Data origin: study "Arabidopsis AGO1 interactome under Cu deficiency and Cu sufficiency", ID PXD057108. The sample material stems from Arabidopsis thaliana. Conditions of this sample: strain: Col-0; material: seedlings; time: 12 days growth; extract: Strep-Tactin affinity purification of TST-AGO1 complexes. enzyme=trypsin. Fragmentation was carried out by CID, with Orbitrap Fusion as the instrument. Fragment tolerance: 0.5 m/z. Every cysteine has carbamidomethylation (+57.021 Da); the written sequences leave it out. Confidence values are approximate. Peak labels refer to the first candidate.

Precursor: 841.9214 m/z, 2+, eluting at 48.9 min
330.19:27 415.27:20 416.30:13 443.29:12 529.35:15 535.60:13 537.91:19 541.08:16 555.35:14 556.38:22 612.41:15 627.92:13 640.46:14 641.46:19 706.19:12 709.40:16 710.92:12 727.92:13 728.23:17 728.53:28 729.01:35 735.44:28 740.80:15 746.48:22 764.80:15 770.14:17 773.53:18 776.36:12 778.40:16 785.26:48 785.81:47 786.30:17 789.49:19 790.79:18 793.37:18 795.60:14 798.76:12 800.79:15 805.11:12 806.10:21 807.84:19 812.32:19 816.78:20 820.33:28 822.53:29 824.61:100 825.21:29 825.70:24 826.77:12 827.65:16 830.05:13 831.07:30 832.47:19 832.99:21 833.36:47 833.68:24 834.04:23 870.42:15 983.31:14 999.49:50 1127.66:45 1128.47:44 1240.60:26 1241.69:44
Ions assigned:
| m/z | ion |
|---|---|
| 999.49 | y8 |
| 785.26 | y13(2+) |
| 833.36 | precursor-18(2+) |
| 1127.66 | y9 |
| 330.19 | b3 |
| 1240.60 | y10 |
| 556.38 | b5 |
| 415.27 | a4 |
| 612.41 | y5 |
| 870.42 | y7 |
| 795.60 | b7-18 |
| 443.29 | b4 |
Likeliest peptide: ITDIIKEEEASFCK (prob. 0.99)
Monoisotopic mass: 1681.8233 Da; Mass error: +2.9 ppm; Intensity explained: 23%; Backbone bonds with an ion: 7 of 13; Neutral mass: 1681.828 Da; Order taken from the database: T2-D3, A10-K14